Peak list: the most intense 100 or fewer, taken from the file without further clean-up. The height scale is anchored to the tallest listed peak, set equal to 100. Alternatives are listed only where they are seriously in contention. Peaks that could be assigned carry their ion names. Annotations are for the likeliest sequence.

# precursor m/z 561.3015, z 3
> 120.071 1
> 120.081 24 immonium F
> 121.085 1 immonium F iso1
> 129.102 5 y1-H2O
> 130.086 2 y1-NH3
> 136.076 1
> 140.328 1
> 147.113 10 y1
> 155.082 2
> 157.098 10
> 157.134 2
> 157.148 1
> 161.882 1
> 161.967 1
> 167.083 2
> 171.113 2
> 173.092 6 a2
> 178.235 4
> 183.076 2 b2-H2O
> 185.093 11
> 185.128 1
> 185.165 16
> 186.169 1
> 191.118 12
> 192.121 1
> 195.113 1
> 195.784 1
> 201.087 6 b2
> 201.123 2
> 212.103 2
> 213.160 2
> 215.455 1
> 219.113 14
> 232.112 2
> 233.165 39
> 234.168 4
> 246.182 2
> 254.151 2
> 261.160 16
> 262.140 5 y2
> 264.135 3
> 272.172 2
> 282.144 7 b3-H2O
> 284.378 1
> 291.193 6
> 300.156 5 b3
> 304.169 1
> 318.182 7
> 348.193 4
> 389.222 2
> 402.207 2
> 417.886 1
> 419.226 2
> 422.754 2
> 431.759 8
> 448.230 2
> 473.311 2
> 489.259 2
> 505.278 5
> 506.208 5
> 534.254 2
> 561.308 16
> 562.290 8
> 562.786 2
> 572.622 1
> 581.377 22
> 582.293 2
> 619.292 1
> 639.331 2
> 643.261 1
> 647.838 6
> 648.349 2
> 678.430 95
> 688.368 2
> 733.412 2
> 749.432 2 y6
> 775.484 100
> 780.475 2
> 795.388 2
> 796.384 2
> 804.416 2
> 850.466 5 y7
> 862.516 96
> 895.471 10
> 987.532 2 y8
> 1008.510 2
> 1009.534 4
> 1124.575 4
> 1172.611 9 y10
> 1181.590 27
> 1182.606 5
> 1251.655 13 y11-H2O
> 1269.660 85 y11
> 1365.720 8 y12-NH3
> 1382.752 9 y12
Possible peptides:
1. EAVLPGQHTIFNLDK | near certain, 99%
Modified residues: none | Calculated monoisotopic mass: 1680.8835 Da | Mass error: -0.5 ppm | Matched intensity: 25% | Backbone bonds with an ion: 9 of 14 | Protein's organism: Trichoplusia ni | Neutral mass: 1680.883 Da

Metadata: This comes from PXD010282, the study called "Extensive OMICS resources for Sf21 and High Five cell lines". Species in the dataset: Spodoptera frugiperda and Trichoplusia ni. Conditions of this sample: strain: High Five; material: cells; extract: tryptic peptides, high pH reversed-phase prefractionated; method: MaxQuant Andromeda peak list, HCD FTMS. Proteins were subjected to digestion with trypsin. Charge deconvolution was applied to those fragments whose charge was readable.